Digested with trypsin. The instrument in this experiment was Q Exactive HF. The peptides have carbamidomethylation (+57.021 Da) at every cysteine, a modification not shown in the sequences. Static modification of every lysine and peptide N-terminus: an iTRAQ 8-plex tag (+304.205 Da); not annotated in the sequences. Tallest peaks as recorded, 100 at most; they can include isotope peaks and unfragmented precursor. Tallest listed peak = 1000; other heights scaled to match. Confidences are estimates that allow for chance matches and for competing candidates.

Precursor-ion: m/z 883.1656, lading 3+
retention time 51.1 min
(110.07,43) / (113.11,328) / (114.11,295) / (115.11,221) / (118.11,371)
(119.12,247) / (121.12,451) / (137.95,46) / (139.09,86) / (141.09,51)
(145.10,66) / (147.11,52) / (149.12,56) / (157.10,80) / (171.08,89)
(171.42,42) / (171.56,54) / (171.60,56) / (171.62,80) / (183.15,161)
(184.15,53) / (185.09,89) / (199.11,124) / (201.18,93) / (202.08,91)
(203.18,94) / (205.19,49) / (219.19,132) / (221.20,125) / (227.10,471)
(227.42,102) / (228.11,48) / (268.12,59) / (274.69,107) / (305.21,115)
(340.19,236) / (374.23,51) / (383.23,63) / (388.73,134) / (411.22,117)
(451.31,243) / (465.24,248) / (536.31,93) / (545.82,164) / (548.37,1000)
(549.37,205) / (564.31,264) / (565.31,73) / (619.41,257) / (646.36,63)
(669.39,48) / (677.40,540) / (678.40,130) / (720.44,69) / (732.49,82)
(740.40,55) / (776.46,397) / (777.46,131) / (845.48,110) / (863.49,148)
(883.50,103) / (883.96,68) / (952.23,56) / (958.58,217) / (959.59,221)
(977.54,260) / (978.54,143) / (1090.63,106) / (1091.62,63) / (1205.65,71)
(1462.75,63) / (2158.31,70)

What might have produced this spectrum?
  CVLVSNLNSTSPIPEIAPK | firm

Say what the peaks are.
451.31,y1
548.37,y2
274.69,y2^2+
619.41,y3
732.49,y4
958.58,y6
465.24,b1
564.31,b2
677.40,b3
776.46,b4
863.49,b5
977.54,b6
1090.63,b7
845.48,b5-H2O
1462.75,b11-NH3
536.31,a2
157.10,internal SP-CO
185.09,internal SP
199.11,internal PE-CO
202.08,internal SN
227.10,internal PE
411.22,internal PEIA
305.21,cleaved tag
113.11,reporter ion
114.11,reporter ion
115.11,reporter ion
118.11,reporter ion
119.12,reporter ion
121.12,reporter ion
228.11,internal PE isotope
549.37,y2 isotope
565.31,b2 isotope
678.40,b3 isotope
777.46,b4 isotope
959.59,y6 isotope
978.54,b6 isotope